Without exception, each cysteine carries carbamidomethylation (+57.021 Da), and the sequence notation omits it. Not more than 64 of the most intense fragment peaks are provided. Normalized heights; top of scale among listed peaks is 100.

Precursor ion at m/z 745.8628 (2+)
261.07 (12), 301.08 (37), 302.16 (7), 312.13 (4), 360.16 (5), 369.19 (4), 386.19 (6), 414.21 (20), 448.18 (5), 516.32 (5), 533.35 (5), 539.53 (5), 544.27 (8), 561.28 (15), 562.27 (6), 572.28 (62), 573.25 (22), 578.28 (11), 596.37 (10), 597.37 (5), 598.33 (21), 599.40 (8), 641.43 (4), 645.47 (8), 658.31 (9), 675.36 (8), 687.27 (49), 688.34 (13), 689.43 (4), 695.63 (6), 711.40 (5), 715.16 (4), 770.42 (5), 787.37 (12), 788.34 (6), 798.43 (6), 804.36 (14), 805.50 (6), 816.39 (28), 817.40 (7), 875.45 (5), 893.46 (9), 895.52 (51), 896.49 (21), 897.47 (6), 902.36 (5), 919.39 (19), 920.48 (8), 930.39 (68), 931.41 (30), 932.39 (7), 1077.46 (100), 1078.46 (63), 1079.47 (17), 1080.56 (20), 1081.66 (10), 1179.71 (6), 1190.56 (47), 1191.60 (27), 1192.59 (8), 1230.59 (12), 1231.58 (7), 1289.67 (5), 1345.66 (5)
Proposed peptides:
* SNVIFNEDPDVNK: confident
Calculated mass: 1489.7049 Da
Share of listed intensity explained: 73%
Bond coverage: 9 of 12
Organism: Mesomycoplasma hyopneumoniae
Stretches of unproven order: S1-N2, P9-D10, N12-K13
Fragment annotation: 1077.46 [y9]; 930.39 [y8]; 1078.46 [y9 iso1]; 572.28 [y5]; 687.27 [y6]; 1190.56 [y10]; 301.08 [b3]; 931.41 [y8 iso1]; 816.39 [y7]; 1191.60 [y10 iso1]; 573.25 [y5 iso1]; 414.21 [b4]; 919.39 [b8]; 561.28 [b5]; 804.36 [b7]; 688.34 [y6 iso1]; 787.37 [b7-NH3]; 1230.59 [b11]; 261.07 [y2]; 658.31 [b6-NH3]; 645.47 [y11^2+]; 920.48 [b8 iso1]; 675.36 [b6]; 544.27 [b5-NH3]; 1231.58 [b11 iso1]; 817.40 [y7 iso1]; 386.19 [a4]; 788.34 [b7-NH3 iso1]; 805.50 [b7 iso1]; 562.27 [b5 iso1]; 798.43 [y7-H2O]; 533.35 [a5]; 902.36 [b8-NH3]; 360.16 [y3]; 1289.67 [y11]

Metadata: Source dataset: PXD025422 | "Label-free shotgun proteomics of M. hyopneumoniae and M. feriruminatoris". The study covers Mesomycoplasma hyopneumoniae 232 and Mycoplasma feriruminatoris. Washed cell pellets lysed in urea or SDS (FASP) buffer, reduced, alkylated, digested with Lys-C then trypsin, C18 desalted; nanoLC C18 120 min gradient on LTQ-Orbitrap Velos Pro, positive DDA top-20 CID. Experimental condition: strain: 232; material: cells; medium: Hayflick medium without glucose with 0.5% sodium pyruvate; time: 48 h growth. Digest: trypsin. Note that the data were acquired on LTQ Orbitrap Velos with CID fragmentation. Fragment tolerance: 0.5 m/z.